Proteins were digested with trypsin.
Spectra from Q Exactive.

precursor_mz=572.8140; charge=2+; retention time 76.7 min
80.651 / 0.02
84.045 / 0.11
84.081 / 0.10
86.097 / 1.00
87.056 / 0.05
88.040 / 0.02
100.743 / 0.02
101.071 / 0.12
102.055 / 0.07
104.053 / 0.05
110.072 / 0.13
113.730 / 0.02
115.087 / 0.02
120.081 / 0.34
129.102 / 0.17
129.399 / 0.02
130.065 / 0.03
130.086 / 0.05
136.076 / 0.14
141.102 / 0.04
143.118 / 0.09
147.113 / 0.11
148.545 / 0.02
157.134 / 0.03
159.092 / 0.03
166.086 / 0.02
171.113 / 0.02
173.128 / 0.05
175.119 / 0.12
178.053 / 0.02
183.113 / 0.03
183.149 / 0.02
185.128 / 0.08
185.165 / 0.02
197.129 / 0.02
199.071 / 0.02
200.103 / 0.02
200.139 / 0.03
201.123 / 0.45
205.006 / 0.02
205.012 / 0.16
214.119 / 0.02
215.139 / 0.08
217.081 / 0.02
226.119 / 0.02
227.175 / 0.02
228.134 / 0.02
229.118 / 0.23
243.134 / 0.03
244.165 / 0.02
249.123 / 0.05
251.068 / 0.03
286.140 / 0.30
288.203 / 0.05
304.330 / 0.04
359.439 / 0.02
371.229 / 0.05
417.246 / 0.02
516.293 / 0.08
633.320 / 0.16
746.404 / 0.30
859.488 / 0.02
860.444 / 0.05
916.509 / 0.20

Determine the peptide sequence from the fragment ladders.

Precursor m/z 572.8140 at 2+ works out to 1143.613 Da neutral mass.

From the C-terminus, the y series, with water plus one proton (19.018) as its origin:
y1 175.119: +156.101 = R
y2 288.203: +113.084 = L/I
y3 417.246: +129.043 = E
y5 633.320: +216.074 = maybe D + T, or E + S; order not shown
y6 746.404: +113.084 = L/I
y7 859.488: +113.084 = L/I
y8 916.509: +57.021 = G
Last y ion to whole peptide (MH+): 228.11 = maybe D + L/I, or E + V, or M + P; order not shown

b series, read from the N-terminus, beginning at a proton (1.007):
b2 229.118: +228.111 = maybe D + L/I, or E + V, or M + P; order not shown
b3 286.140: +57.022 = G

Combined: (228.111 Da)GLL(216.074 Da)ELR. These steps give only the mass of each gap. L = Leu or Ile.

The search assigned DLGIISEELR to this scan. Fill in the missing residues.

DL accounts for the 228.111 gap (calc. 228.111).
SE accounts for the 216.074 gap (calc. 216.075).
Calculated mass 1143.614 Da; observed 1143.613 Da.

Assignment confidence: secure, 99%
Annotation: y1+ = 175.119, y2+ = 288.203, y3+ = 417.246, y5+ = 633.320, y6+ = 746.404, y7+ = 859.488, y8+ = 916.509, b2+ = 229.118, b3+ = 286.140, a1+ = 88.040, a2+ = 201.123, LG-CO internal = 143.118, LG internal = 171.113, SE-H2O internal = 199.071, EL-CO internal = 215.139, SE internal = 217.081, II internal = 227.175, EL internal = 243.134, GIIS internal = 371.229, imm E-H2O = 84.045, imm L/I = 86.097, imm E = 102.055